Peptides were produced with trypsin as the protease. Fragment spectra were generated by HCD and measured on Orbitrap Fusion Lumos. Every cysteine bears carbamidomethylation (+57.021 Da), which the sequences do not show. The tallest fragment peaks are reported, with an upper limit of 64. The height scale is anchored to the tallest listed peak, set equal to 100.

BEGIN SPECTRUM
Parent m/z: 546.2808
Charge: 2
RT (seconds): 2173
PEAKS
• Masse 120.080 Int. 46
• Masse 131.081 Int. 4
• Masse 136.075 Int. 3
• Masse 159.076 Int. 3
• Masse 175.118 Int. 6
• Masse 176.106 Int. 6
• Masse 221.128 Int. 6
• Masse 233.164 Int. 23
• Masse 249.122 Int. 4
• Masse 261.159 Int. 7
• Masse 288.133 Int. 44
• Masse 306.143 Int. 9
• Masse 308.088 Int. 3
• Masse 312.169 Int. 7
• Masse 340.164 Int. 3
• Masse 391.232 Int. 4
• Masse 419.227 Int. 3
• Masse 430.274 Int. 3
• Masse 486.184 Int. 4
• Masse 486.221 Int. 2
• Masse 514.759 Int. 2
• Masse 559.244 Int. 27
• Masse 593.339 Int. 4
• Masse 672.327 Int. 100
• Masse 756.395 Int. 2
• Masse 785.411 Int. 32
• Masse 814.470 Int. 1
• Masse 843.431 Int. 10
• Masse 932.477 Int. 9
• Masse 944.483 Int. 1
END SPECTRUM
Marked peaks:
175.12: y1
430.27: y4
593.34: y5
756.40: y6
843.43: y7
944.48: y8
249.12: b2
221.13: a2
306.14: internal YAA
419.23: internal YAAL
120.08: imm(F)
136.08: imm(Y)
Match: FTSYYAALR, 0.99
Modifications: none; Calculated monoisotopic mass: 1090.5447 Da; Precursor error: +2.1 ppm; Intensity explained: 26%; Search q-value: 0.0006; Precursor neutral mass: 1090.547 Da; Residues the ladder does not order: A6-L8